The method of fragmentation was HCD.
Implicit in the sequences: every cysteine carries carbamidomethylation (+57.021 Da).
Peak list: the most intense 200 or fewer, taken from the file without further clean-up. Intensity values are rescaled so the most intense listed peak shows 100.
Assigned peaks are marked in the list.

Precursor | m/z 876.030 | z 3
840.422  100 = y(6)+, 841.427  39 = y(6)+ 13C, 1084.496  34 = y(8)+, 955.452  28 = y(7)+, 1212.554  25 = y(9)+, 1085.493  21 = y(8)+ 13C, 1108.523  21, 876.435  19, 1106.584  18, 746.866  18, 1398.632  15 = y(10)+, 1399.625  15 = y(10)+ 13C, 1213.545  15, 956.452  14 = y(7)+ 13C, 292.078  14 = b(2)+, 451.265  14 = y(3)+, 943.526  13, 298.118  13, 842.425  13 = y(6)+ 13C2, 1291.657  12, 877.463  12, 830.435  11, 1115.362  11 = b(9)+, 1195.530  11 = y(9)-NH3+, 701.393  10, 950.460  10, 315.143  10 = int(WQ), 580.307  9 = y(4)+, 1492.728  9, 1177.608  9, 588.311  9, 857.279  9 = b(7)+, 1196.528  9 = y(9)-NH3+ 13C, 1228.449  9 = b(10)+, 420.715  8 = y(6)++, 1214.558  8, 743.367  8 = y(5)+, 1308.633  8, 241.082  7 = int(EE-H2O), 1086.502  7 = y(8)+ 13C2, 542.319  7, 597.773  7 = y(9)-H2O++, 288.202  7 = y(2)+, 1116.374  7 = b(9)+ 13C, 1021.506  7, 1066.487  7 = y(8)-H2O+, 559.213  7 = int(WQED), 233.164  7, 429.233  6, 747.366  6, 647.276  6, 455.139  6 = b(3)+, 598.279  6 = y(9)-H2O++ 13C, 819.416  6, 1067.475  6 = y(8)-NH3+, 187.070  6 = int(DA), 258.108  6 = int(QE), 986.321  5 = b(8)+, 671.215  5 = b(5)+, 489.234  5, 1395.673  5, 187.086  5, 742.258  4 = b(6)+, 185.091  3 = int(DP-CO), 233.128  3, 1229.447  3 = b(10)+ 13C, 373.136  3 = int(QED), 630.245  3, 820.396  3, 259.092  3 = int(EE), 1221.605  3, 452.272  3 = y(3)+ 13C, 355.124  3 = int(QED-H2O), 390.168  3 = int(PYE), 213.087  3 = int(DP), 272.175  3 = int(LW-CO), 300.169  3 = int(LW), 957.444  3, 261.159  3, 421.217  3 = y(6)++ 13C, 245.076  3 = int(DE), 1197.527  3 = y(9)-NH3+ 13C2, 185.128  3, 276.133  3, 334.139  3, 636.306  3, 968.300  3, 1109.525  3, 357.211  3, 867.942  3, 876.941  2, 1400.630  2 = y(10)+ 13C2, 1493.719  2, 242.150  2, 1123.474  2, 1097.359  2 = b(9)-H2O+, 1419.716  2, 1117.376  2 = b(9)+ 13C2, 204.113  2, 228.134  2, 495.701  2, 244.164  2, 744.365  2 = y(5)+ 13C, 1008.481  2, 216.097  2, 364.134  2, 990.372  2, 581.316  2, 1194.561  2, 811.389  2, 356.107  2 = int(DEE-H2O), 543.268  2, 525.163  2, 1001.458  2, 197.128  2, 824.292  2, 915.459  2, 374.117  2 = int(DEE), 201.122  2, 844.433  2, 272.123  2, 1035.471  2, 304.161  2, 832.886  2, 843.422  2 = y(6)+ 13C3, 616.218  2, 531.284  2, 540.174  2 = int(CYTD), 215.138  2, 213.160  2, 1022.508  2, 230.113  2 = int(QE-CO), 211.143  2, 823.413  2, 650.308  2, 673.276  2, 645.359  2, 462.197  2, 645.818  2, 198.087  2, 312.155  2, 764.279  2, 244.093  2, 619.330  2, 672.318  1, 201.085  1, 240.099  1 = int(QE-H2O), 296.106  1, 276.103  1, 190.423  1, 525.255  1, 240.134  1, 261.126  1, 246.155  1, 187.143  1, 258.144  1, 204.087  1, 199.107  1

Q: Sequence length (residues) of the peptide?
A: It contains 20 residues.

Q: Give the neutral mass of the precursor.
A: Using (m/z − 1.00728) × 3, the mass is 2625.068 Da.

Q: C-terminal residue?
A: Arginine (R).

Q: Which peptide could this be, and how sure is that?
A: MCYTDADEELWQEDPYEYIR
Posterior probability: 99%

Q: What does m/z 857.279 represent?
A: m/z 857.279 is assigned as b(7)+, that is, the first 7 residues (MCYTDAD), charge 1+.